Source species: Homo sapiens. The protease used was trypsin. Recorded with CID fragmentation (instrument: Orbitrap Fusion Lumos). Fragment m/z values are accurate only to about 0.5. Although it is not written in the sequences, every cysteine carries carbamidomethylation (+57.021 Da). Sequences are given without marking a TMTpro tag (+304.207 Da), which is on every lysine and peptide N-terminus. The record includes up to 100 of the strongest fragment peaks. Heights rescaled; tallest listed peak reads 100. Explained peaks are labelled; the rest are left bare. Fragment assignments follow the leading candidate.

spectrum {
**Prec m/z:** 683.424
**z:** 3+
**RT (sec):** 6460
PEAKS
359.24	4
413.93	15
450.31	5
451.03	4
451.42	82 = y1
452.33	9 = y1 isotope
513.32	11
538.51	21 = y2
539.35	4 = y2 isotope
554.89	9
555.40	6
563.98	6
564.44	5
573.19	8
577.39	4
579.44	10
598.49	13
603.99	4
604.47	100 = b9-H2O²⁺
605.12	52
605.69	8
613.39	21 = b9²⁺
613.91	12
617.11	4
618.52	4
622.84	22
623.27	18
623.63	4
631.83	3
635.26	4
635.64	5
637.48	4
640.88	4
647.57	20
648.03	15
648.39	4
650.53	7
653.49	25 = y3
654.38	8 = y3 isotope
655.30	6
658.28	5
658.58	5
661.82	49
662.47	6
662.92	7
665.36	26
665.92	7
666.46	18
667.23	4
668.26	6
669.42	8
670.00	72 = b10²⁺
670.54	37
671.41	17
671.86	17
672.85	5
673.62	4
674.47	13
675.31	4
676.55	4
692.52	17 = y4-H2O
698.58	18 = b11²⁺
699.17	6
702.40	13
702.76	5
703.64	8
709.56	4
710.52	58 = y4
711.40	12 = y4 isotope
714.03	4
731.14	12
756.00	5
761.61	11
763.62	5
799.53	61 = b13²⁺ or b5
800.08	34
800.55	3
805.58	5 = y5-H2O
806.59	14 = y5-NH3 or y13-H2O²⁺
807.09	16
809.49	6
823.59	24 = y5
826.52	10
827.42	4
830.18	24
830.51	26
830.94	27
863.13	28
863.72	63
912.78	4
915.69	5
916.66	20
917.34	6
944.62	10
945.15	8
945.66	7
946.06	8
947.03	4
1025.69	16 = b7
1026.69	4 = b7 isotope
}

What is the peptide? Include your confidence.
NLGIPIITVLGDSK [high, 99%]

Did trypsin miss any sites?
Zero missed sites.

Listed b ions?
b7, b9, b10 and b11.

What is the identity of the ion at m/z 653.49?
m/z 653.49 represents y3, namely the last 3 residues (DSK), charge 1+.